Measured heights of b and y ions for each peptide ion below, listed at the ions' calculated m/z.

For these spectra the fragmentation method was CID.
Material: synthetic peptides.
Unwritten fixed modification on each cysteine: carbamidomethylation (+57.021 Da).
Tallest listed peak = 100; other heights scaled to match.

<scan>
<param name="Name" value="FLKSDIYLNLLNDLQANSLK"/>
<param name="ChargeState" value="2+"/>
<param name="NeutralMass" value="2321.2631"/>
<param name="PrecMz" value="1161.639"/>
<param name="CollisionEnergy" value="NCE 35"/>
<masses>347.229 389.255 461.272 476.287 532.309 558.306 591.314 604.340 660.367 704.398 728.412 773.452 775.417 809.944 866.486 867.461 888.479 895.988 931.507 967.515 980.545 988.528 1002.521 1032.044 1088.586 1094.588 1115.605 1207.672 1228.690 1320.756 1342.733 1434.799 1455.817 1549.826 1618.880 1662.910 1731.964 1790.969 1846.991 1862.006 1934.023 1976.049</masses>
<heights>4 2 12 4 20 2 14 1 16 28 1 43 4 1 1 29 29 2 4 4 53 4 87 57 9 23 85 35 47 36 100 12 63 27 69 12 20 13 9 6 20 5</heights>
<annotation>"y3" "b3" "y4" "b4" "y5" "y10^2" "b5" "b10^2" "y6" "b6" "y13^2" "y7" "b13^2" "y14^2" "y15^2" "b7" "y8" "b15^2" "b16^2" "y17^2" "b8" "b17^2" "y9" "b18^2" "b19^2" "b9" "y10" "b10" "y11" "b11" "y12" "b12" "y13" "b13" "y14" "b14" "y15" "b15" "y16" "b16" "y17" "b17"</annotation>
</scan>

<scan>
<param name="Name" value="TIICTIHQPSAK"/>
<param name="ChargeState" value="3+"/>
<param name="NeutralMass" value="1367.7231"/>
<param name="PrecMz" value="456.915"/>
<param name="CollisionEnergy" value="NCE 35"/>
<masses>147.113 215.139 218.150 305.182 328.223 334.180 390.722 402.235 420.226 441.246 484.255 488.254 521.261 530.293 532.781 577.803 589.301 611.816 634.345 667.352 702.385 780.436 839.444 881.484</masses>
<heights>1 8 1 1 1 1 1 1 1 1 1 1 5 1 1 100 1 1 2 1 1 1 1 1</heights>
<annotation>"y1" "b2" "y2" "y3" "b3" "y6^2" "y7^2" "y4" "b7^2" "y8^2" "b8^2" "b4" "y9^2" "y5" "b9^2" "y10^2" "b5" "b11^2" "y11^2" "y6" "b6" "y7" "b7" "y8"</annotation>
</scan>

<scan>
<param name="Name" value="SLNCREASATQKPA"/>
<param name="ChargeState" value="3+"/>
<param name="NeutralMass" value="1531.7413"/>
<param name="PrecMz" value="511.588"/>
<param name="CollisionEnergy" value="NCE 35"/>
<masses>158.105 187.108 201.123 222.134 272.658 308.177 315.166 315.203 316.153 351.693 380.674 387.211 416.193 443.261 451.733 459.709 475.197 495.227 529.783 544.309 545.751 609.780 609.798 615.346 631.298 666.820 673.828 702.378 722.354 723.362 760.341 773.415 831.378 902.458 918.410 989.447 1090.495 1218.553 1218.590</masses>
<heights>1 4 10 1 4 2 4 4 2 2 2 1 15 10 3 9 2 10 2 21 9 13 13 10 3 100 13 18 1 1 2 2 6 1 3 2 1 1 1</heights>
<annotation>"y3^2" "y2" "b2" "y4^2" "y5^2" "y6^2" "b3" "y3" "b5^2" "y7^2" "b6^2" "y8^2" "b7^2" "y4" "y9^2" "b8^2" "b4" "b9^2" "y10^2" "y5" "b10^2" "b11^2" "y11^2" "y6" "b5" "y12^2" "b12^2" "y7" "b13^2" "y13^2" "b6" "y8" "b7" "y9" "b8" "b9" "b10" "b11" "y11"</annotation>
</scan>